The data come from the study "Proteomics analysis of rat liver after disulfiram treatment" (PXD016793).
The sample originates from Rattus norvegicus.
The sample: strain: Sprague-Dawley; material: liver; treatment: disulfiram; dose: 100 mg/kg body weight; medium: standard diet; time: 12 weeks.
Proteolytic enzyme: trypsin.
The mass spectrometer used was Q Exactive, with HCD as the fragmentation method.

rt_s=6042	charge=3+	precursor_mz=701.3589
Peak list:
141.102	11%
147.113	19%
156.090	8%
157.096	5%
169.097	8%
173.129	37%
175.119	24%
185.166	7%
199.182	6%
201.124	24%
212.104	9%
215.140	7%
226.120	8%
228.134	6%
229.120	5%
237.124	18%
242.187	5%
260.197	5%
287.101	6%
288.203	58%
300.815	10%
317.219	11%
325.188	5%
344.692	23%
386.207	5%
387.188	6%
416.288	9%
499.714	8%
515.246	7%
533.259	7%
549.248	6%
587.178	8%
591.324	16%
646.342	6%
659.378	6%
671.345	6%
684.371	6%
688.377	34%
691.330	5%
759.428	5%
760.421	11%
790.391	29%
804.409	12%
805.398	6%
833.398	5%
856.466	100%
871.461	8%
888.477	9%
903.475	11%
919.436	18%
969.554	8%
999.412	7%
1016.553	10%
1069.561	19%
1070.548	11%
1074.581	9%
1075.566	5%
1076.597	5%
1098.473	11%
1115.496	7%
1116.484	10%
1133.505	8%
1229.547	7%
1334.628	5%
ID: QC[Carbamidomethyl]AVYHTSSVLPAPPFTAR - 90%
Formula: C94H144N26O27S; Monoisotopic mass: 2101.0415 Da; Precursor mass error: +6.4 ppm; Explained intensity: 30%; Bonds covered: 5 of 18; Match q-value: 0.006; From protein: Sialate O-acetylesterase (Siae, P82450); Protein positions: 518-536; Species: Rattus norvegicus; Order not fixed by the main ion series: Q1-V10, P12-A13, P15-A18
Fragment assignments: 856.466: y8, 688.377: y6, 175.119: y1, 344.692: y6(2+), 591.324: y5, 1116.484: b10-NH3, 969.554: y9, 1133.505: b10, 1115.496: b10-H2O, 671.345: y6-NH3